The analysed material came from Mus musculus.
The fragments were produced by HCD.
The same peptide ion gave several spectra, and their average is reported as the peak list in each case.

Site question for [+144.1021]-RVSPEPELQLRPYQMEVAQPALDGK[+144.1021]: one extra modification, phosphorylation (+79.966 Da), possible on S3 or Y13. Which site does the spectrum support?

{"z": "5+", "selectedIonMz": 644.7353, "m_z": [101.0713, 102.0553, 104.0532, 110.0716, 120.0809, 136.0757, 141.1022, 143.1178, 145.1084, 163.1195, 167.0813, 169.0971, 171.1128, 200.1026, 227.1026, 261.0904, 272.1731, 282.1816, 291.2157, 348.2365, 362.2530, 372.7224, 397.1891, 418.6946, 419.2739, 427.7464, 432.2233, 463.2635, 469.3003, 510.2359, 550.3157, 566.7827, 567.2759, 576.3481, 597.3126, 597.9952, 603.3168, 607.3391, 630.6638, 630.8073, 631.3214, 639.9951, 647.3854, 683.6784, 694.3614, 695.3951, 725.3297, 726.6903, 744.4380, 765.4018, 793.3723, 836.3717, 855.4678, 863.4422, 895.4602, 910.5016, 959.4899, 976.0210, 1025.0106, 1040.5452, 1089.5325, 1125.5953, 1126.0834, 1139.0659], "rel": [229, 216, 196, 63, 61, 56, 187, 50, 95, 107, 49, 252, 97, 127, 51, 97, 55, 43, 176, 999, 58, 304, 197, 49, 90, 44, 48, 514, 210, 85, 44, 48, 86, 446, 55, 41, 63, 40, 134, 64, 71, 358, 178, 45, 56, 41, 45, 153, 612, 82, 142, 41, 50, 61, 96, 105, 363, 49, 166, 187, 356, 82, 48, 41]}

The site turns out to be S3: [+144.1021]-RVS[+79.9663]PEPELQLRPYQMEVAQPALDGK[+144.1021]. For b5++ at 397.1891, b3 at 567.2759 and b5 at 793.3723, S3 gives a match and placement on Y13 gives none.

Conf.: secure, 99%
Assignments:
- y1, 291.2157
- y2, 348.2365
- y3, 463.2635
- y4, 576.3481
- y5, 647.3854
- y6, 744.4380
- y6++, 372.7224
- b3, 567.2759
- b5, 793.3723
- b5++, 397.1891
- b7++, 510.2359
- b8++, 566.7827
- b9++, 630.8073
- b11++, 765.4018
- b13++, 895.4602
- b13+++, 597.3126
- b14++, 959.4899
- b14+++, 639.9951
- b15++, 1025.0106
- b15+++, 683.6784
- b16++, 1089.5325
- b16+++, 726.6903
- b17++, 1139.0659
- y7-NH3, 855.4678
- y7-H2O++, 427.7464
- b3-H3PO4, 469.3003
- b5-H3PO4, 695.3951
- b14-H3PO4++, 910.5016
- b15-H3PO4++, 976.0210
- b16-H3PO4++, 1040.5452
- b18-H3PO4++, 1125.5953
- internal PA-CO, 141.1022
- internal VA-CO, 143.1178
- internal PA, 169.0971
- internal VA, 171.1128
- internal AQ, 200.1026
- internal PE, 227.1026
- internal ME, 261.0904
- internal PAL, 282.1816
- imm(Q), 101.0713
- imm(E), 102.0553
- imm(M), 104.0532
- imm(Y), 136.0757
- whole tag, 145.1084
- b18-H3PO4++ iso1, 1126.0834